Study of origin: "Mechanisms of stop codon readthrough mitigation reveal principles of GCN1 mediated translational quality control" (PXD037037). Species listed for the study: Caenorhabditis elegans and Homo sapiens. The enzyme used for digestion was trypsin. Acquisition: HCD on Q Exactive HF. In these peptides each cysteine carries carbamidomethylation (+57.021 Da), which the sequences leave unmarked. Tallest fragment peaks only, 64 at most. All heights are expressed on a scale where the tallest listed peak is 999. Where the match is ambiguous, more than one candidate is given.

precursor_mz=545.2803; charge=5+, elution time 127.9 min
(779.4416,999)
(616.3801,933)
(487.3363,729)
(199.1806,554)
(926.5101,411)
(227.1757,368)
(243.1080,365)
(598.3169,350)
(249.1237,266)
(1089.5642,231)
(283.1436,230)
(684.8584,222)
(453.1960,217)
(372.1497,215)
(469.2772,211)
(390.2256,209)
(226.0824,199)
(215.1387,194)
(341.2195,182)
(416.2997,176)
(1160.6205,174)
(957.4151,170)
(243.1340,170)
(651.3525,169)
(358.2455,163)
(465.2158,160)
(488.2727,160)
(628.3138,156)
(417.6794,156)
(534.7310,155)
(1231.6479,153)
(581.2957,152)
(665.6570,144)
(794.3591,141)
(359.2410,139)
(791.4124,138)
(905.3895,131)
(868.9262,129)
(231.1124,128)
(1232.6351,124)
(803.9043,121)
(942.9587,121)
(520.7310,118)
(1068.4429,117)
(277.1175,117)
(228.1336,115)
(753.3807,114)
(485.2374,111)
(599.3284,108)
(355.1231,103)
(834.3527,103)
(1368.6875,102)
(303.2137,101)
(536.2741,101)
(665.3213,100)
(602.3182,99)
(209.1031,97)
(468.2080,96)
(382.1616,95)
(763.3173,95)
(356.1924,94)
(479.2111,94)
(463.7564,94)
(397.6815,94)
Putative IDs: {"LLNQELEFETHHAAYFYEAIRK": "very high, 99%"}
Modified residues: none; Chemical formula: C126H184N32O36; Calculated mass: 2721.3551 Da; Mass error: +3.7 ppm; Explained intensity: 67%; Cleavages seen: 17 of 21; Protein match: Vitellogenin-2 (vit-2, P05690); Location: 812-833; Protein's organism: Caenorhabditis elegans; Precursor neutral mass: 2721.365 Da; Residues the ladder does not order: L6-E7, F8-E9, R21-K22
Annotated peaks: a2 (199.1806) | int. HA (209.1031) | int. EL-CO (215.1387) | b2 (227.1757) | int. LN (228.1336) | int. NQ (243.1080) | int. EL (243.1340) | int. EF-CO (249.1237) | int. EF (277.1175) | y2 (303.2137) | b3 (341.2195) | int. LNQ (356.1924) | int. NQE (372.1497) | y6(2+) (390.2256) | y3 (416.2997) | y7(2+) (463.7564) | b4 (469.2772) | int. LNQE (485.2374) | y4 (487.3363) | y13(3+) (536.2741) | b5-NH3 (581.2957) | b5 (598.3169) | y5 (616.3801) | y15(3+) (628.3138) | y11(2+) (684.8584) | y12(2+) (753.3807) | y6 (779.4416) | y13(2+) (803.9043) | y7 (926.5101) | y8 (1089.5642) | y9 (1160.6205) | y10 (1231.6479) | y11 (1368.6875)